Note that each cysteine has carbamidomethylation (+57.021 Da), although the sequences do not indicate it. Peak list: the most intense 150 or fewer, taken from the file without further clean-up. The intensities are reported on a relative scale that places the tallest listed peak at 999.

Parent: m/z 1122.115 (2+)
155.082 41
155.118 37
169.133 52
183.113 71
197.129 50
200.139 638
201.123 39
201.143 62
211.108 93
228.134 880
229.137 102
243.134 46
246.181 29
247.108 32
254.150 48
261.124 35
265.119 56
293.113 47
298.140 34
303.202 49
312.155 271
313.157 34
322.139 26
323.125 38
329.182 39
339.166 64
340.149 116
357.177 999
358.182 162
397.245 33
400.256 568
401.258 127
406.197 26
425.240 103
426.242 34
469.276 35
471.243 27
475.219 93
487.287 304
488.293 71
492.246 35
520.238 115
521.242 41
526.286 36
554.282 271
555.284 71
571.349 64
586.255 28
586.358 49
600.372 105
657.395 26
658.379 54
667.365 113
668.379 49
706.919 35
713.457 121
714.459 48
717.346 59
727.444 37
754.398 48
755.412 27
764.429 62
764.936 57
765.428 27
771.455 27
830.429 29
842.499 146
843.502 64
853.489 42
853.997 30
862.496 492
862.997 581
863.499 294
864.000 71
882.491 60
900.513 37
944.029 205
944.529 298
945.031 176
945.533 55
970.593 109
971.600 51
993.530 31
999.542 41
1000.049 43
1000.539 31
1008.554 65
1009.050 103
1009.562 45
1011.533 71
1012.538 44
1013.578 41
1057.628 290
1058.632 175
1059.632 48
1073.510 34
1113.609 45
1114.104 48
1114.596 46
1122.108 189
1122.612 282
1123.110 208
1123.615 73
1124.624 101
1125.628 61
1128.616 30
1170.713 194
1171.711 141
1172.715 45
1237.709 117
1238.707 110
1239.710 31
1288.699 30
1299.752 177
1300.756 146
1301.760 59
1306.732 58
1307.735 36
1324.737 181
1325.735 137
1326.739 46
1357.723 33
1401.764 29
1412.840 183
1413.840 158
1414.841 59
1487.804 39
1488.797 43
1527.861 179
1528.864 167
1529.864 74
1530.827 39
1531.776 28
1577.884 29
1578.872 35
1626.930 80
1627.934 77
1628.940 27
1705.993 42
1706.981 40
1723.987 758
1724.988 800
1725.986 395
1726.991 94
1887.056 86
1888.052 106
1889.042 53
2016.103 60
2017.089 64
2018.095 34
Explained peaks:
m/z 246.181: y2 +VK
m/z 303.202: y3 +G
m/z 400.256: y4 +P
m/z 487.287: y5 +S
m/z 600.372: y6 +L
m/z 713.457: y7 +L
m/z 842.499: y8 +E
m/z 970.593: y9 +K
m/z 1057.628: y10 +S
m/z 1170.713: y11 +I
m/z 1299.752: y12 +E
m/z 1412.840: y13 +L
m/z 706.919: y13^2+
m/z 1527.861: y14 +D
m/z 764.429: y14^2+
m/z 1626.930: y15 +V
m/z 1723.987: y16 +P
m/z 862.496: y16^2+
m/z 1887.056: y17 +Y
m/z 944.029: y17^2+
m/z 2016.103: y18 +E
m/z 1008.554: y18^2+
m/z 228.134: b2 +NI
m/z 357.177: b3 +E
m/z 520.238: b4 +Y
m/z 1073.510: b9
m/z 469.276: y5-H2O
m/z 853.489: y16-H2O^2+
m/z 211.108: b2-NH3
m/z 339.166: b3-H2O
m/z 340.149: b3-NH3
m/z 200.139: a2
m/z 329.182: a3
m/z 492.246: a4
m/z 1113.609: precursor-NH3^2+
m/z 1122.108: precursor^2+
m/z 155.082: int. PG
m/z 169.133: int. PV-CO
m/z 183.113: int. IS-H2O
m/z 197.129: int. PV
m/z 201.123: int. IS
m/z 243.134: int. IE
m/z 254.150: int. PGV
m/z 261.124: int. YP
m/z 265.119: int. EY-CO
m/z 293.113: int. EY
m/z 312.155: int. PVD
m/z 406.197: int. IEY
m/z 425.240: int. PVDL
m/z 471.243: int. DLEI
m/z 475.219: int. YPVD
m/z 554.282: int. PVDLE
m/z 667.365: int. PVDLEI
m/z 201.143: a2 13C
m/z 229.137: b2 13C
m/z 313.157: int. PVD 13C
m/z 358.182: b3 13C
m/z 401.258: y4 13C
m/z 426.242: int. PVDL 13C
m/z 488.293: y5 13C
m/z 521.242: b4 13C
m/z 555.284: int. PVDLE 13C
m/z 714.459: y7 13C
m/z 764.936: y14^2+ 13C
m/z 843.502: y8 13C
m/z 853.997: y16-H2O^2+ 13C
m/z 862.997: y16^2+ 13C
m/z 863.499: y16^2+ 13C2
m/z 864.000: y16^2+ 13C3
m/z 944.529: y17^2+ 13C
m/z 945.031: y17^2+ 13C2
m/z 945.533: y17^2+ 13C3
m/z 971.600: y9 13C
m/z 1009.050: y18^2+ 13C
m/z 1058.632: y10 13C
m/z 1059.632: y10 13C2
m/z 1114.104: precursor-NH3^2+ 13C
m/z 1114.596: precursor-NH3^2+ 13C2
m/z 1122.612: precursor^2+ 13C
m/z 1123.110: precursor^2+ 13C2
m/z 1123.615: precursor^2+ 13C3
m/z 1171.711: y11 13C
m/z 1172.715: y11 13C2
m/z 1300.756: y12 13C
m/z 1301.760: y12 13C2
m/z 1413.840: y13 13C
m/z 1414.841: y13 13C2
m/z 1528.864: y14 13C
m/z 1529.864: y14 13C2
m/z 1627.934: y15 13C
m/z 1628.940: y15 13C2
m/z 1724.988: y16 13C
m/z 1725.986: y16 13C2
m/z 1726.991: y16 13C3
m/z 1888.052: y17 13C
m/z 1889.042: y17 13C2
m/z 2017.089: y18 13C
m/z 2018.095: y18 13C2
Candidate: NIEYPVDLEISKELLSPGVK - confident
Elemental formula: C102H167N23O33
Backbone bonds with an ion: 17 of 19
Source protein: Ubiquitin carboxyl-terminal hydrolase 10 (USP10, Q14694)
Location: 703-722
Organism: Homo sapiens

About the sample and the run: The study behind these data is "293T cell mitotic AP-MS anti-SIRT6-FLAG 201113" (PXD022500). Sampled organism(s): Homo sapiens. Sample conditions: strain: HEK293T; material: cells; treatment: paclitaxel (mitotic arrest); time: mitosis; medium: DMEM with 10% fetal bovine serum; extract: anti-FLAG immunoprecipitation, in-gel digest. The peptides result from digestion with trypsin. These are HCD spectra acquired on Q Exactive HF.